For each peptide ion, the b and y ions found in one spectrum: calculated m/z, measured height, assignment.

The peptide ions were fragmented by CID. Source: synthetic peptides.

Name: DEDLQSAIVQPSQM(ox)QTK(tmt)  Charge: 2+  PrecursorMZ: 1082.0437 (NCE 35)
360.10(1) = b3
376.28(4) = y1
473.19(7) = b4
601.25(4) = b5
605.38(3) = y3
688.28(4) = b6
738.41(3) = y11++
752.42(7) = y4
759.32(7) = b7
845.95(4) = y13++
872.40(20) = b8
880.48(4) = y5
902.50(1) = y14++
967.51(8) = y6
971.47(27) = b9
1024.53(3) = y16++
1064.56(100) = y7
1099.53(7) = b10
1192.62(48) = y8
1283.61(5) = b12
1291.69(27) = y9
1404.77(9) = y10
1411.67(4) = b13
1475.81(3) = y11
1562.84(5) = y12
1690.90(1) = y13
1787.81(3) = b16
1803.98(1) = y14

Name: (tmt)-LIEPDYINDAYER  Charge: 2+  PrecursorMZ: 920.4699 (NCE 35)
343.25(29) = b1
456.34(29) = b2
467.22(2) = y3
522.24(2) = y8++
538.26(63) = y4
585.38(76) = b3
628.28(3) = y10++
653.29(4) = y5
682.43(2) = b4
692.80(1) = y11++
767.33(7) = y6
797.46(82) = b5
880.42(8) = y7
960.52(16) = b6
1043.48(100) = y8
1073.61(12) = b7
1158.51(4) = y9
1187.65(5) = b8
1255.56(100) = y10
1302.68(54) = b9
1373.71(7) = b10
1384.60(22) = y11
1497.69(30) = y12
1536.78(3) = b11
1665.82(10) = b12

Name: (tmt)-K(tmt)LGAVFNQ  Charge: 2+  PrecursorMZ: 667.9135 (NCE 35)
261.12(3) = y2
408.19(3) = y3
414.79(16) = b4++
464.32(28) = b5++
507.26(2) = y4
537.86(26) = b6++
578.29(1) = y5
587.43(18) = b1
594.88(100) = b7++
635.31(17) = y6
700.51(6) = b2
748.40(3) = y7
757.53(3) = b3
828.57(10) = b4
927.64(15) = b5
1074.71(7) = b6
1188.75(3) = b7

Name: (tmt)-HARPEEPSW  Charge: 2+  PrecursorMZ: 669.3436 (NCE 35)
205.10(6) = y1
292.13(24) = y2
346.21(6) = b4++
367.23(29) = b1
389.18(44) = y3
410.73(50) = b5++
438.27(12) = b2
450.71(3) = y7++
475.26(100) = b6++
486.23(3) = y8++
518.22(18) = y4
523.78(41) = b7++
567.30(44) = b8++
594.37(41) = b3
647.27(74) = y5
744.32(24) = y6
820.46(29) = b5
900.42(15) = y7
949.51(59) = b6
971.46(47) = y8
1133.59(3) = b8

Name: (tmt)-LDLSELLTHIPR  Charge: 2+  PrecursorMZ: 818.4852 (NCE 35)
272.17(16) = y2
343.25(24) = b1
368.73(1) = y6++
385.26(11) = y3
458.28(100) = b2
489.79(5) = y8++
522.31(19) = y4
571.37(22) = b3
589.85(5) = y10++
623.36(32) = y5
626.36(25) = b9++
647.36(7) = y11++
658.40(18) = b4
682.90(28) = b10++
731.43(14) = b11++
736.45(25) = y6
787.44(65) = b5
849.53(43) = y7
900.52(28) = b6
978.57(23) = y8
1013.61(32) = b7
1065.61(37) = y9
1114.66(29) = b8
1178.69(95) = y10
1251.71(17) = b9
1293.72(46) = y11
1364.80(27) = b10
1461.85(13) = b11

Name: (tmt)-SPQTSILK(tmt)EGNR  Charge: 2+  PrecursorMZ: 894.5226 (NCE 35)
289.16(6) = y2
317.20(19) = b1
346.18(14) = y3
414.26(1) = b2
475.23(5) = y4
542.31(7) = b3
573.35(1) = y8++
623.87(1) = y9++
643.36(8) = b4
657.41(4) = b8++
687.90(2) = y10++
721.93(9) = b9++
730.39(11) = b5
736.43(100) = y11++
750.45(1) = b10++
807.47(16) = b11++
832.48(13) = y5
843.48(10) = b6
945.57(14) = y6
956.56(8) = b7
1058.65(10) = y7
1145.68(11) = y8
1246.73(8) = y9
1313.82(11) = b8
1374.79(3) = y10
1442.86(23) = b9
1471.84(66) = y11
1613.93(13) = b11

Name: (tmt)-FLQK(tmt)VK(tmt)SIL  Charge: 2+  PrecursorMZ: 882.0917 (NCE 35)
377.24(10) = b1
488.32(3) = b4++
490.32(9) = b2
537.86(5) = b5++
573.40(3) = y6++
618.38(9) = b3
637.43(7) = y7++
689.48(23) = y4
693.98(18) = y8++
716.49(69) = b6++
760.00(76) = b7++
788.54(16) = y5
816.54(100) = b8++
975.64(20) = b4
1074.71(19) = b5
1145.80(14) = y6
1273.86(13) = y7
1386.94(15) = y8

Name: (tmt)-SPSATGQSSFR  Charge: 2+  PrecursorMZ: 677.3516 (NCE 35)
317.20(40) = b1
322.19(2) = y2
391.69(1) = y7++
409.22(2) = y3
496.25(4) = y4
501.29(4) = b3
519.25(5) = y10++
572.32(14) = b4
624.31(2) = y5
681.33(2) = y6
730.39(4) = b6
782.38(10) = y7
853.42(5) = y8
858.45(14) = b7
940.45(6) = y9
945.48(9) = b8
1032.52(8) = b9
1037.50(100) = y10
1179.58(9) = b10

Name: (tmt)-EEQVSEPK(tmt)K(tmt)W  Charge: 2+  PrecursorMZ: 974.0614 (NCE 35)
359.21(10) = b1
488.26(16) = b2
562.36(7) = y2
573.36(2) = y5++
616.31(39) = b3
666.41(3) = y7++
693.39(5) = b8++
715.38(28) = b4
730.44(9) = y8++
794.96(19) = y9++
802.41(17) = b5
872.02(71) = b9++
919.61(3) = y3
931.46(59) = b6
1016.67(100) = y4
1028.51(4) = b7
1145.71(13) = y5
1232.74(45) = y6
1331.81(14) = y7
1385.77(7) = b8
1459.87(9) = y8
1588.91(8) = y9

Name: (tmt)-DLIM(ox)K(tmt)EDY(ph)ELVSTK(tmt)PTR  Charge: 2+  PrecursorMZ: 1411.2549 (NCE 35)
458.28(7) = b2
571.37(14) = b3
718.40(5) = b4
730.48(23) = y4
831.52(15) = y5
902.95(2) = b10++
918.56(77) = y6
1017.63(22) = y7
1046.52(3) = b13++
1052.56(7) = y13++
1075.66(9) = b5
1126.08(9) = y14++
1130.71(38) = y8
1182.62(11) = y15++
1204.70(18) = b6
1225.15(6) = b14++
1239.16(55) = y16++
1259.75(11) = y9
1273.68(7) = b15++
1319.73(88) = b7
1324.20(12) = b16++
1502.78(100) = y10
1562.76(2) = b8
1617.81(24) = y11
1691.80(5) = b9
1746.85(2) = y12
1804.88(7) = b10
1903.95(15) = b11

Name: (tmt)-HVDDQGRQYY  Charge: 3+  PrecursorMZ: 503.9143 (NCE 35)
182.08(10) = y1
233.65(1) = b2++
291.17(14) = b3++
345.14(5) = y2
348.68(26) = b4++
367.23(10) = b1
407.70(2) = y6++
412.71(18) = b5++
441.22(2) = b6++
465.21(2) = y7++
466.30(4) = b2
519.27(4) = b7++
572.26(3) = y9++
581.32(5) = b3
583.30(36) = b8++
629.30(1) = y4
664.83(100) = b9++
686.33(16) = y5
696.35(6) = b4
814.38(7) = y6
929.41(5) = y7
1044.44(2) = y8

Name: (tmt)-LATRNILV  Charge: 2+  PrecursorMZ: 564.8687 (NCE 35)
231.17(4) = y2
336.22(12) = b4++
343.25(9) = b1
344.25(1) = y3
393.75(23) = y7++
414.29(6) = b2
449.79(33) = b6++
458.30(3) = y4
506.33(78) = b7++
515.34(100) = b3
614.40(2) = y5
671.44(2) = b4
715.45(5) = y6
785.48(1) = b5
786.48(20) = y7
898.57(4) = b6
1011.65(1) = b7